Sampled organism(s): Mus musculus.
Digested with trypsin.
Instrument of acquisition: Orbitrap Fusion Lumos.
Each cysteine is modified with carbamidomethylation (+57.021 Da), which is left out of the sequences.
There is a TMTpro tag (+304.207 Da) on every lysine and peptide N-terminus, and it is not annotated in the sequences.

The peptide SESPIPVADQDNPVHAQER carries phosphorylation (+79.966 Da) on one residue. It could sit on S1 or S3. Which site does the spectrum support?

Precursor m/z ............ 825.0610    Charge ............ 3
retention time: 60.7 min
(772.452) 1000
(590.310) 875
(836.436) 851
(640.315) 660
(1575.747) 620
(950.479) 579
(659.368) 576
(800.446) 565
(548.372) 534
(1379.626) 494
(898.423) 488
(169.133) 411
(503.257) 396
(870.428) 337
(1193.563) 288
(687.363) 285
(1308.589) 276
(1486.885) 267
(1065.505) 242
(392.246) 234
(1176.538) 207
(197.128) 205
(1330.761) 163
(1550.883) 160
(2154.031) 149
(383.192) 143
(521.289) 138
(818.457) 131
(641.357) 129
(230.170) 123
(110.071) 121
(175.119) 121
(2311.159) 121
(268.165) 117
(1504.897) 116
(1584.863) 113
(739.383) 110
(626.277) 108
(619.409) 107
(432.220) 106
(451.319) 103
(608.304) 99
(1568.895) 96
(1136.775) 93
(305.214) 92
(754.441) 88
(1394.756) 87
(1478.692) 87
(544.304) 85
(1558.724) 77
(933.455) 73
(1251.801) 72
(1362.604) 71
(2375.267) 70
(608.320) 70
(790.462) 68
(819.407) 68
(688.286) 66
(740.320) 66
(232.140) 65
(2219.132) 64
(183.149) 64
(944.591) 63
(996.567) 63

Modification site S3, peptide SES[Phospho]PIPVADQDNPVHAQER. Take b1 at 392.246 and b2 at 521.289: this evidence fits S3 and not S1.

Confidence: 0.99
Peak annotations: 175.119 = y1, 432.220 = y3, 503.257 = y4, 640.315 = y5, 739.383 = y6, 836.436 = y7, 950.479 = y8, 1065.505 = y9, 1193.563 = y10, 1308.589 = y11, 1379.626 = y12, 1478.692 = y13, 1575.747 = y14, 392.246 = b1, 521.289 = b2, 688.286 = b3, 898.423 = b5, 819.407 = y7-NH3, 933.455 = y8-NH3, 1176.538 = y10-NH3, 1362.604 = y12-NH3, 1558.724 = y14-NH3, 590.310 = b3-H3PO4, 687.363 = b4-H3PO4, 800.446 = b5-H3PO4, 996.567 = b7-H3PO4, 870.428 = a5, 169.133 = int. PV-CO, 197.128 = int. PV, 268.165 = int. PVA, 383.192 = int. PVAD, 626.277 = int. PVADQD, 110.071 = imm. H, 305.214 = tag ion